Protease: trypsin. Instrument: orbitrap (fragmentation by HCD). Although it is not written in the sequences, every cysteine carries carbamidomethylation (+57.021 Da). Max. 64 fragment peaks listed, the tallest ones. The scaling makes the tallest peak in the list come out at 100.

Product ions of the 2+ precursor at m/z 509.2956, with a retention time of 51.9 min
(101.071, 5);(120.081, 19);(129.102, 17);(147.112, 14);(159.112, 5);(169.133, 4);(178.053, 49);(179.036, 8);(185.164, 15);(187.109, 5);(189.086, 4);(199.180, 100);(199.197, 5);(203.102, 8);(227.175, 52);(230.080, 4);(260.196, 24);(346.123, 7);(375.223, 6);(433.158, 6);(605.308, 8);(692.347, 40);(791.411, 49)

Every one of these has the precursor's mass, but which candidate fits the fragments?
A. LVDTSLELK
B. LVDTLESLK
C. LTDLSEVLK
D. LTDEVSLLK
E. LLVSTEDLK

Option: E; peptide: LLVSTEDLK.

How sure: near certain, 99%
Peak annotations: [(129.102, "y1-H2O+"), (147.112, "y1+"), (159.112, "internal VS-CO"), (187.109, "internal VS"), (189.086, "internal ST"), (199.180, "a2+"), (227.175, "b2+"), (260.196, "y2+"), (346.123, "internal TED"), (375.223, "y3+"), (433.158, "internal STED"), (605.308, "y5+"), (692.347, "y6+"), (791.411, "y7+")]